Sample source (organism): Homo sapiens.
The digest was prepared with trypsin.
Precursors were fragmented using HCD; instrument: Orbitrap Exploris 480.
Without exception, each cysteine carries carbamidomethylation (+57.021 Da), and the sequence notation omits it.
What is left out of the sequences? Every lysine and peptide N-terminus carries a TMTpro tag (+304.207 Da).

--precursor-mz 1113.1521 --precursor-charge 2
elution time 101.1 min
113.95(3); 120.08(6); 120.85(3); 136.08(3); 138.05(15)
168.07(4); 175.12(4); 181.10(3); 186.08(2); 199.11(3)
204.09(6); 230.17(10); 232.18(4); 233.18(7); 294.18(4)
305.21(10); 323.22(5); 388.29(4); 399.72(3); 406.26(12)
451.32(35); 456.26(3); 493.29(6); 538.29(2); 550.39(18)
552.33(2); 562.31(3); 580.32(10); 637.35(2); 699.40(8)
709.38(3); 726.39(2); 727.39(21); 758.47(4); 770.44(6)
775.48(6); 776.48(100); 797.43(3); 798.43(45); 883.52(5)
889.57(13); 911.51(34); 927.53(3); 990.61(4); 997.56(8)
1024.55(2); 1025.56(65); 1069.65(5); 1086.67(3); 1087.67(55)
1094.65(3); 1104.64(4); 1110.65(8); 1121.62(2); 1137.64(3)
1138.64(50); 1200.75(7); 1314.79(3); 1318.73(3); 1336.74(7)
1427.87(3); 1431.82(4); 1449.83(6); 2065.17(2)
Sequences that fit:
1. TSSFALNLPTLPEVK, probability 99%
Molecular formula: C90[13C]14H171N19[15N]4O29 | Calculated monoisotopic mass: 2224.2964 Da | Cleavages seen: 13 of 14 | From protein: Apolipoprotein B-100 (APOB, P04114) | Order taken from the database: P12-E13
Peak assignments:
451.32	y(1)+
550.39	y(2)+
776.48	y(4)+
889.57	y(5)+
990.61	y(6)+
1087.67	y(7)+
1200.75	y(8)+
1314.79	y(9)+
1427.87	y(10)+
406.26	b(1)+
493.29	b(2)+
580.32	b(3)+
727.39	b(4)+
798.43	b(5)+
911.51	b(6)+
1025.56	b(7)+
1138.64	b(8)+
1336.74	b(10)+
1449.83	b(11)+
758.47	y(4)-H2O+
1069.65	y(7)-H2O+
562.31	b(3)-H2O+
709.38	b(4)-H2O+
1121.62	b(8)-NH3+
1318.73	b(10)-H2O+
1431.82	b(11)-H2O+
552.33	a(3)+
699.40	a(4)+
770.44	a(5)+
883.52	a(6)+
997.56	a(7)+
1110.65	a(8)+
1104.64	prec-NH3++
181.10	int(PT-H2O)
199.11	int(PT)
538.29	int(PTLPE)
637.35	int(PTLPEV)
120.08	F immonium
305.21	tag ion